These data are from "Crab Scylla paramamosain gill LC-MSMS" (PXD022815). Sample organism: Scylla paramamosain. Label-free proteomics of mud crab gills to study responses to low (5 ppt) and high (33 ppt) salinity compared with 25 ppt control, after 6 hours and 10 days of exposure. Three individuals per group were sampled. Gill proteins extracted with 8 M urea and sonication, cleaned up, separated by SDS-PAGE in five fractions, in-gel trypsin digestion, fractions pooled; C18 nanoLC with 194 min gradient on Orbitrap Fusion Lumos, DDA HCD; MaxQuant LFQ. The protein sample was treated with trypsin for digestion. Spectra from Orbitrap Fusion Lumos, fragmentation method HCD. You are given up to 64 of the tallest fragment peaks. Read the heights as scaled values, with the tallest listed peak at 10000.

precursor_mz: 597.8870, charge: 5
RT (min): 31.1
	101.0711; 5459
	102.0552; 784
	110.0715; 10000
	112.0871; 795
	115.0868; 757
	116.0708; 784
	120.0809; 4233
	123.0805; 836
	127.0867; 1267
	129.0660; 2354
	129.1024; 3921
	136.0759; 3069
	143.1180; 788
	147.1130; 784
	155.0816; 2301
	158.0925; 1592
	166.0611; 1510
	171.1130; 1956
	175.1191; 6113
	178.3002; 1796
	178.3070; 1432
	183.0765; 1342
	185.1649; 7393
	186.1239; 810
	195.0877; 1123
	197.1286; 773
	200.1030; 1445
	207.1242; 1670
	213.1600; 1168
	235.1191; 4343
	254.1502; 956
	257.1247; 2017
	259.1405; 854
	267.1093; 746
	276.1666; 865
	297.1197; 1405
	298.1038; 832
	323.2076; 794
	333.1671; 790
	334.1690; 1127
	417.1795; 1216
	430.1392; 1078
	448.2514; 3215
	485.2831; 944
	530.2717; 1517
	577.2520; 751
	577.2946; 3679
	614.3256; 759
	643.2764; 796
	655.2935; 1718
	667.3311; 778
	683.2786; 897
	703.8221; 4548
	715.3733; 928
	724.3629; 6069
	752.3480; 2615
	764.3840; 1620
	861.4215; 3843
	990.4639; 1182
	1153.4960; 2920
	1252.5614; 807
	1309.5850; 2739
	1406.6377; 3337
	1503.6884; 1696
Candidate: VLGAQADPHGKFNM[Oxidation]PPGVM[Dioxidation]EHFETATR (moderate, 70%); alternatively VLGAQADP[Oxidation]HGKFNMPPGVM[Dioxidation]EHFETATR (very low, 15%)
Too few site-determining ions to place the modification firmly.
Neutral mass: 2984.399 Da
Annotation (first sequence):
y1 175.1191
y2 276.1666
y4 448.2514
y5 577.2946
y6 724.3629
y7 861.4215
y8 990.4639
y9 1153.4960
y9++ 577.2520
y10 1252.5614
y11 1309.5850
y11++ 655.2935
y12 1406.6377
y12++ 703.8221
y13 1503.6884
y13++ 752.3480
b2 213.1600
y1-NH3 158.0925
y2-NH3 259.1405
b4-H2O 323.2076
a2 185.1649
int. PG-CO 127.0867
int. GA 129.0660
int. LG-CO 143.1180
int. PG 155.0816
int. LG 171.1130
int. GK 186.1239
int. HG 195.0877
int. AQ 200.1030
int. PH-CO 207.1242
int. PH 235.1191
int. PGV 254.1502
int. GAQ 257.1247
int. EH 267.1093
int. PGVM[Dioxidation] 417.1795
int. M[Dioxidation]EH 430.1392
int. PPGVM[Dioxidation]E 643.2764
int. PGVM[Dioxidation]EH 683.2786
imm. Q 101.0711
imm. E 102.0552
imm. H 110.0715
imm. R-NH3 112.0871
imm. F 120.0809